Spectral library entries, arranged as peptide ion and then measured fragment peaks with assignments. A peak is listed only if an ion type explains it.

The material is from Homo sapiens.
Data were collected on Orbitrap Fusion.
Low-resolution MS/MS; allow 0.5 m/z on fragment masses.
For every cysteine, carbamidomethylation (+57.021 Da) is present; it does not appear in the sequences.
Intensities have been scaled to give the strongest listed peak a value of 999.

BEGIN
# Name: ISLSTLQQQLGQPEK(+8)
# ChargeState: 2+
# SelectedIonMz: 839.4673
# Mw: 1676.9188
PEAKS
[155.1,221] [y1];
[173.1,306] [a2];
[183.1,154] [b2-18];
[201.1,413] [b2];
[266.1,171] [y2-18];
[284.1,251] [y2];
[296.2,213] [b3-18];
[381.2,999] [y3];
[382.2,171] [y3 iso1];
[492.2,126] [y4-17];
[566.3,380] [y5];
[679.3,262] [y6];
[807.4,166] [y7];
[918.4,190] [y8-17];
[935.4,260] [y8];
[1046.5,229] [y9-17];
[1047.5,102] [y9-17 iso1];
[1063.5,287] [y9];
[1064.5,167] [y9 iso1];
[1176.6,223] [y10];
[1177.6,165] [y10 iso1];
[1277.5,141] [y11];
[1364.6,241] [y12];
[1365.7,144] [y12 iso1]
END
Match confidence: secure, 99%

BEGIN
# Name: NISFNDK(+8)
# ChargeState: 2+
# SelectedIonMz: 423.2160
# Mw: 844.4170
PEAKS
[120.1,212] [imm(F)];
[137.1,354] [y1-18];
[155.1,580] [y1];
[200.1,999] [a2];
[211.1,48] [b2-17];
[228.2,63] [b2];
[270.2,329] [y2];
[367.2,200] [y3-17];
[384.2,320] [y3];
[385.2,40] [y3 iso1];
[514.3,33] [y4-17];
[531.3,160] [y4];
[532.3,36] [y4 iso1];
[600.3,63] [y5-18];
[618.3,420] [y5];
[619.3,118] [y5 iso1]
END
Match confidence: secure, 99%